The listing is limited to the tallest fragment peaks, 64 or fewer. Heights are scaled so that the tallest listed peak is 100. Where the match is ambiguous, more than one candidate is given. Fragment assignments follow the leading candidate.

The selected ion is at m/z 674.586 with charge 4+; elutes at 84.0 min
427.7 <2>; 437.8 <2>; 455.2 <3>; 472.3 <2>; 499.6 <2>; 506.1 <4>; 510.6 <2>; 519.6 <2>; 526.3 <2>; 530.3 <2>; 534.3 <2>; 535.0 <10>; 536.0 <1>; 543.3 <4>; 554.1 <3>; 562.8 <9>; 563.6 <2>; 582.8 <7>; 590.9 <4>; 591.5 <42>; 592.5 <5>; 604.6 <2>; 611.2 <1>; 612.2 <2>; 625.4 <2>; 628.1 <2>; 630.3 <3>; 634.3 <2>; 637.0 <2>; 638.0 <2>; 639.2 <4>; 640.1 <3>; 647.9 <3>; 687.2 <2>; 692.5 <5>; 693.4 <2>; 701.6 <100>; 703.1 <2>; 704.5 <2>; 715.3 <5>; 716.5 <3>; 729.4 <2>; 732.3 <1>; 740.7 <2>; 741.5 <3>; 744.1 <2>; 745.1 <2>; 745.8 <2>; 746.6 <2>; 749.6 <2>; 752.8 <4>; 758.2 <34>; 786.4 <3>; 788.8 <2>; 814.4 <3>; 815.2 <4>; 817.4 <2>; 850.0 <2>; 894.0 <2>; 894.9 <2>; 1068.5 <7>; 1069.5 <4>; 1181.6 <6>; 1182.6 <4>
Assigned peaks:
715.3  y(7)
562.8  y(11)^2+
701.6  y(14)^2+
814.4  y(16)^2+
1068.5  b(9)
535.0  b(9)^2+
647.9  b(11)^2+
786.4  b(14)^2+
894.0  b(16)^2+
591.5  y(12)^2+ or b(10)^2+
758.2  y(15)^2+ or b(13)^2+
1069.5  b(9) isotope
Candidate peptides:
1. DYFKNDTLAIIGYGSQGHGQGLNAR (confidence 0.99)
Molecular formula: C118H179N35O38
Share of listed intensity explained: 62%
Bond coverage: 5 of 24
Taxon: Schizosaccharomyces pombe
Precursor neutral mass: 2694.315 Da
Stretches of unproven order: D1-A9, G12-G14, S15-Q16, G17-H18, G19-R25

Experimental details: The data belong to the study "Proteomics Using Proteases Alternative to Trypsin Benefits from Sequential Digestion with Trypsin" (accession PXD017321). Sampled organism(s): Schizosaccharomyces pombe OY26. The study compares proteases alternative to trypsin (elastase, AspN, GluC, chymotrypsin, proteinase K), alone or in sequential digestion with trypsin, for protein identification and sequence coverage in fission yeast whole cell lysates. The runs deposited here are replicate digests of one lysate with AspN or GluC. Digested with Asp-N. Acquisition: CID on LTQ Orbitrap Elite. MS2 resolution: low (0.5 m/z tolerance).